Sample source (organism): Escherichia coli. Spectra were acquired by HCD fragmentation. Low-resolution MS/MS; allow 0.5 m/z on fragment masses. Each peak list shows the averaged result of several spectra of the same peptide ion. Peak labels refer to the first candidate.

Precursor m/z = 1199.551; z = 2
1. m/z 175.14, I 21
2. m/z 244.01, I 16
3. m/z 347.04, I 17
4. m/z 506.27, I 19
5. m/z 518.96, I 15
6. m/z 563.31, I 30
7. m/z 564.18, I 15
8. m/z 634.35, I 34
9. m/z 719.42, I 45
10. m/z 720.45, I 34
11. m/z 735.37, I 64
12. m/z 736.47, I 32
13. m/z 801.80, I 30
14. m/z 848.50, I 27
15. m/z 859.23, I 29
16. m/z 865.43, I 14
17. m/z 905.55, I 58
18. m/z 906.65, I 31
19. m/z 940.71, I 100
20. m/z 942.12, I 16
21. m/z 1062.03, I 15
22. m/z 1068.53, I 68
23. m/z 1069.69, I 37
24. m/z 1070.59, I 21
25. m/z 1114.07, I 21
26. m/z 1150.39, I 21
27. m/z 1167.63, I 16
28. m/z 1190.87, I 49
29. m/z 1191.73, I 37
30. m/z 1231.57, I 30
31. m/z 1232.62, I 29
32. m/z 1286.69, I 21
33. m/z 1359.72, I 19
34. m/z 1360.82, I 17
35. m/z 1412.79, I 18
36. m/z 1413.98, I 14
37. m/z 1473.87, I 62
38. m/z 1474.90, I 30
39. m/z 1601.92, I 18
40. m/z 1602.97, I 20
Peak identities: 175.14 = y1+; 506.27 = y4+; 563.31 = y5+; 634.35 = y6+; 735.37 = y7+; 848.50 = y8+; 905.55 = y9+; 1068.53 = y10+; 1231.57 = y11+; 1359.72 = y12+; 1473.87 = y13+; 1601.92 = y14+; 801.80 = y14++; 859.23 = y15++; 940.71 = y16++; 347.04 = b4+; 1167.63 = b11+; 1150.39 = b11-NH3+; 1190.87 = p-H2O++; 564.18 = y5+ isotope; 736.47 = y7+ isotope; 906.65 = y9+ isotope; 1069.69 = y10+ isotope; 1232.62 = y11+ isotope; 1360.82 = y12+ isotope; 1474.90 = y13+ isotope; 1602.97 = y14+ isotope
Candidates: {"TASSGDYN[+0.9840]KNQYYGITAGPAYR": 0.65, "TASSGDYNKN[+0.9840]QYYGITAGPAYR": 0.30}
Too few site-determining ions to place the modification firmly.
Taxon: Escherichia coli